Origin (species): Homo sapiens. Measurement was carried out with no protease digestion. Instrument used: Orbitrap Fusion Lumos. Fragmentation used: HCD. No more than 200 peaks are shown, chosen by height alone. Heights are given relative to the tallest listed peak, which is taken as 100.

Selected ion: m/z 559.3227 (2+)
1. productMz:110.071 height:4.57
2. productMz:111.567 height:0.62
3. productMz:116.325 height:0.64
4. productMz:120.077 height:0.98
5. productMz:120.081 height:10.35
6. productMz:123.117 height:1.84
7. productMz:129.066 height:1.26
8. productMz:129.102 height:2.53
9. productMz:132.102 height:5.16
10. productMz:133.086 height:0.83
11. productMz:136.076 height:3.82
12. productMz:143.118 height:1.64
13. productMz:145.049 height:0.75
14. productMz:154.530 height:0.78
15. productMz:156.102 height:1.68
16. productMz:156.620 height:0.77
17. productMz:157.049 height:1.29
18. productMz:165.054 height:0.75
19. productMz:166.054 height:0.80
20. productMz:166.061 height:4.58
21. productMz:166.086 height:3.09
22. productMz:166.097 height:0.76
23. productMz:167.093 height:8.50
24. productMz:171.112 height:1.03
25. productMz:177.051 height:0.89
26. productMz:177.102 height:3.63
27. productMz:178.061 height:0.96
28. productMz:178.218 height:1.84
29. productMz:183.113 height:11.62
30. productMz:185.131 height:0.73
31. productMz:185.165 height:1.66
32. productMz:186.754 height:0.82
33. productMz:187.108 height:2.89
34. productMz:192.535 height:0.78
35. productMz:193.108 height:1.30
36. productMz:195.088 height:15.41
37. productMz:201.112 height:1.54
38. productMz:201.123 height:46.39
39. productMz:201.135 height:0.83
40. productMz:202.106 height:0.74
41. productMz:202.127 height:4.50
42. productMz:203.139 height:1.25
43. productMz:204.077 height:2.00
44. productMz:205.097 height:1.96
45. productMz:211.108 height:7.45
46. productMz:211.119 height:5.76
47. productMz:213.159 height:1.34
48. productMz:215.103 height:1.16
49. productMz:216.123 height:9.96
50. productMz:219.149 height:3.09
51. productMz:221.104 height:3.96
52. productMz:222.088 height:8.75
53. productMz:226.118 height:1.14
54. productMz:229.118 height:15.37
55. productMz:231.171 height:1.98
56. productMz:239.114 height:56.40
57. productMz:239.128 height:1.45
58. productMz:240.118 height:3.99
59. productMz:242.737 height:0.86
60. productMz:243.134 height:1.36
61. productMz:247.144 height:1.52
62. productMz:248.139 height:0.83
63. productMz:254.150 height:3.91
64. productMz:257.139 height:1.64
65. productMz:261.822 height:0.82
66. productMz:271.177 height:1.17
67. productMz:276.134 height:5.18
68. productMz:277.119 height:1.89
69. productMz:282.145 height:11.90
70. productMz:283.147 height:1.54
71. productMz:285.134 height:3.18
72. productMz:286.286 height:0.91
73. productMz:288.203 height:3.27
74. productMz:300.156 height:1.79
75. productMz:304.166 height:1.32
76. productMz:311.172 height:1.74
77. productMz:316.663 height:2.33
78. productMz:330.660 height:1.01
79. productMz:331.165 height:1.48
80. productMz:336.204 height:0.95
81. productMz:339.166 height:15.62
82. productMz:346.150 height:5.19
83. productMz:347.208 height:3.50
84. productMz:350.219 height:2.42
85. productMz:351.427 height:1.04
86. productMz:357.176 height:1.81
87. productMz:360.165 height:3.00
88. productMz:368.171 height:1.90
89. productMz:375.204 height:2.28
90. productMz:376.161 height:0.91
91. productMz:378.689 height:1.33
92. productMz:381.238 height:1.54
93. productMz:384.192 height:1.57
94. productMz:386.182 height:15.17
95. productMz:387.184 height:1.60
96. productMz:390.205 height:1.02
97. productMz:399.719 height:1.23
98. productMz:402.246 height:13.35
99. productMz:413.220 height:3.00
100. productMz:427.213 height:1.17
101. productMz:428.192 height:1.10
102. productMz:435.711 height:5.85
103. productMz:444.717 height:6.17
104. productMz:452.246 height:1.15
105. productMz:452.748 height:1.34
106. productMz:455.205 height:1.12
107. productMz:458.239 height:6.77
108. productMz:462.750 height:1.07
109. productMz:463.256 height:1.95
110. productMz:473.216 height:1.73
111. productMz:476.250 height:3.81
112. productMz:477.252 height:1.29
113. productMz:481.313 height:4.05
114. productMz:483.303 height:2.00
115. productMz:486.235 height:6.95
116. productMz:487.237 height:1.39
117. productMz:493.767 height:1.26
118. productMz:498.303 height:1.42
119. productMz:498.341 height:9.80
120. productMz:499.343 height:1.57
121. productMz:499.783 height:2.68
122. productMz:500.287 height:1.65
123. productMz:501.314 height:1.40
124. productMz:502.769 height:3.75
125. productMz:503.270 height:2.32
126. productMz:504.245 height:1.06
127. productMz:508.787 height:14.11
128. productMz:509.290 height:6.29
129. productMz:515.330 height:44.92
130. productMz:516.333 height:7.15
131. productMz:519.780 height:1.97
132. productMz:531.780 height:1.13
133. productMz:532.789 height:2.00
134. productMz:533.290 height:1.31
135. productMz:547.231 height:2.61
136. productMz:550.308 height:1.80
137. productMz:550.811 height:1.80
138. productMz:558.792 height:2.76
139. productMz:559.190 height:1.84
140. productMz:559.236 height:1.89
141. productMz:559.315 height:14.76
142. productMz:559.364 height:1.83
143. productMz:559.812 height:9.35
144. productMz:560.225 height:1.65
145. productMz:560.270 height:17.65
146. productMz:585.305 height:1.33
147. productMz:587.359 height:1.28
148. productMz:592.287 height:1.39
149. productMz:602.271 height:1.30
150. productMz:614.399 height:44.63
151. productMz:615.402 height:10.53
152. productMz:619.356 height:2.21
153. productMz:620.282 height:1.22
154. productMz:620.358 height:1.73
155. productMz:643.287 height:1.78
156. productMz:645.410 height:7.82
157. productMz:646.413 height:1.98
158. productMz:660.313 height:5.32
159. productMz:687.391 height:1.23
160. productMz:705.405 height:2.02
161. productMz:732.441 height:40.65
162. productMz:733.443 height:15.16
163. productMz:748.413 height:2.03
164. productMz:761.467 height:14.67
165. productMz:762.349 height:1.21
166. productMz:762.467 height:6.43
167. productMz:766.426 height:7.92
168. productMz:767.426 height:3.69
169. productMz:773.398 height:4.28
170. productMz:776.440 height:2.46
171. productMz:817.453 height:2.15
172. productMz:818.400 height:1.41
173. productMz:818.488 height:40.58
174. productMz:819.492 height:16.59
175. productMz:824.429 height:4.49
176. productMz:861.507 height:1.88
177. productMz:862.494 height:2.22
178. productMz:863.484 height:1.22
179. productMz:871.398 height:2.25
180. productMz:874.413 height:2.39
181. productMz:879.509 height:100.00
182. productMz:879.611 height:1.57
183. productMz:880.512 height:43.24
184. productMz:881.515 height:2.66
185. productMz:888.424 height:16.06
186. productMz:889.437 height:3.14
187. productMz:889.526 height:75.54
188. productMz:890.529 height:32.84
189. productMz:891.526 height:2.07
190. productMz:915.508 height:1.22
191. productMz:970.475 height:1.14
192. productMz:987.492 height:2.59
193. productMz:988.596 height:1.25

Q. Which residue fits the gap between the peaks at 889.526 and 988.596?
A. The separation is 99.070, consistent with valine (V) at residue mass 99.068.

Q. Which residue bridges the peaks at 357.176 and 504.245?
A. Gap 147.069: phenylalanine (F), residue mass 147.068.

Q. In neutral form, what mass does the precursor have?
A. With 1.00728 as the proton mass, (m/z − 1.00728) × 2 = 1116.631 Da.

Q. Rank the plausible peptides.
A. EVAGFVLNRL, probability 99%

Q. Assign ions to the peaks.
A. 120.081 immonium F, 129.066 int AG, 132.102 y1, 143.118 int VA-CO, 171.112 int VA, 177.102 int GF-CO, 185.165 int VL-CO, 201.123 a2, 202.127 a2+i, 205.097 int GF, 211.108 b2-H2O, 213.159 int VL, 219.149 int FV-CO, 229.118 b2, 247.144 int FV, 271.177 y2-NH3, 276.134 int AGF, 282.145 b3-H2O, 283.147 b3-H2O+i, 288.203 y2, 300.156 b3, 304.166 int GFV, 339.166 b4-H2O, 357.176 b4, 375.204 int VAGF, 381.238 y6(2+), 402.246 y3, 476.250 a5, 477.252 a5+i, 483.303 int VLNR, 486.235 b5-H2O, 487.237 b5-H2O+i, 498.303 y4-NH3, 504.245 b5, 515.330 y4, 516.333 y4+i, 585.305 b6-H2O, 614.399 y5, 615.402 y5+i, 761.467 y6, 762.467 y6+i, 818.488 y7, 819.492 y7+i, 889.526 y8, 890.529 y8+i, 891.526 y8+2i, 988.596 y9
Apparently also in the isolation window: THFSFPLRL [z=2] - 239.114 b2, 386.182 b3, 473.216 b4, 498.341 y4, 620.282 b5, 645.410 y5, 732.441 y6, 879.509 y7